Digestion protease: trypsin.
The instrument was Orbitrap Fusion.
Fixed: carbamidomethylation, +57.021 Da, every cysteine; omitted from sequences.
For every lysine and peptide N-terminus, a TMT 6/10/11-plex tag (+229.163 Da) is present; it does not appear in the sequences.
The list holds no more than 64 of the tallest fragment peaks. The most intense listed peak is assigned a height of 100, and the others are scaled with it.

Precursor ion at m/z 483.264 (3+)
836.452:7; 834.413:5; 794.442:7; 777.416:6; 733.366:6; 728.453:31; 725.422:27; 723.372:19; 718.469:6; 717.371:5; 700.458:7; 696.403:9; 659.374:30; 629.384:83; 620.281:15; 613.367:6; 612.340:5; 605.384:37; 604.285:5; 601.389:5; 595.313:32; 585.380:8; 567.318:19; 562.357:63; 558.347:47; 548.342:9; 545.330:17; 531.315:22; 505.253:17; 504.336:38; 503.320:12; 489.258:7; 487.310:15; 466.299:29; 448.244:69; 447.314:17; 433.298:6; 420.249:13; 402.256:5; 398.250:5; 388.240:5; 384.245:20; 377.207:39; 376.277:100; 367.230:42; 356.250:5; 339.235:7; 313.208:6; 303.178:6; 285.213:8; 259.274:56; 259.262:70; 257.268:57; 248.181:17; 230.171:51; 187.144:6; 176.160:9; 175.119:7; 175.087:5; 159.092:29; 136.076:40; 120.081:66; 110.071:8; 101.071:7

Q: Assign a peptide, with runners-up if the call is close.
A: M[+15.9949]AFQYWK 99%

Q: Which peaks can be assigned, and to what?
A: 376.277 -> y1 | 562.357 -> y2 | 725.422 -> y3 | 377.207 -> b1 | 448.244 -> b2 | 595.313 -> b3 | 723.372 -> b4 | 545.330 -> y2-NH3 | 836.452 -> y4-NH3 | 384.245 -> b2-CH4SO | 531.315 -> b3-CH4SO | 659.374 -> b4-CH4SO | 420.249 -> a2 | 567.318 -> a3 | 101.071 -> imm. Q | 120.081 -> imm. F | 136.076 -> imm. Y | 159.092 -> imm. W | 230.171 -> tag ion

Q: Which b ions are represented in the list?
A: b1, b2, b3 and b4.